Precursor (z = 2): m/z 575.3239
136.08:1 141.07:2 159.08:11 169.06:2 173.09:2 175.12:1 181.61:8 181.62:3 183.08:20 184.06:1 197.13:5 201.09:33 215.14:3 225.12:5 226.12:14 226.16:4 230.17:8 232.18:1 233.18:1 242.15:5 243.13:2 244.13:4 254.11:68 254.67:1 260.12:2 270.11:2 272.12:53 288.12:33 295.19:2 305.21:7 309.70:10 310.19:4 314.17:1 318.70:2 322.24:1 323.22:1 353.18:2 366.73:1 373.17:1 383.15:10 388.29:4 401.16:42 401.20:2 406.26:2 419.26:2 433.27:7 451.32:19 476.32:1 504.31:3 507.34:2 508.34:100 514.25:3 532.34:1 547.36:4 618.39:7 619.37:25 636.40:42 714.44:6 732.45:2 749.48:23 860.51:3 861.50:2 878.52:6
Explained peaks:
- int SA-H2O, 141.07
- int SA, 159.08
- a2, 173.09
- b2-H2O, 183.08
- b2, 201.09
- int EL-CO, 215.14
- int EL-H2O, 225.12
- int LQ, 242.15
- int EL, 243.13
- a3, 244.13
- b3-H2O, 254.11
- int SAE-H2O, 270.11
- b3, 272.12
- int SAE, 288.12
- cleaved tag, 305.21
- int AEL, 314.17
- y4-NH3^2+, 366.73
- a4, 373.17
- b4-H2O, 383.15
- b4, 401.16
- int SAEL, 401.20
- y1, 451.32
- y2, 508.34
- b5, 514.25
- y3-H2O, 618.39
- y3-NH3, 619.37
- y3, 636.40
- y4-NH3, 732.45
- y4, 749.48
- y5-H2O, 860.51
- y5-NH3, 861.50
- y5, 878.52
Sequences that fit:
1. [+42.0106]-ASAELQGK[+304.2071] (99%)
PTMs: acetylation on the N-terminus and a TMTpro tag on K8
Chemical formula: C43[13C]7H85N11[15N]2O17
Bond coverage: 6 of 7
Protein: Protein phosphatase 1 regulatory subunit 21 (PPP1R21, Q6ZMI0)
Location: 2-9
Protein's organism: Homo sapiens
Observed mass: 1148.633 Da
Order not shown by the fragments: A1-S2

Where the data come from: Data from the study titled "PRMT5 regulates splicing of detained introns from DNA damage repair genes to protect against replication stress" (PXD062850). Origin (species): Homo sapiens. Recorded for this sample: material: Merkel cell carcinoma cells. The proteins had been digested by trypsin. Fragment spectra were generated by HCD and measured on Orbitrap Eclipse.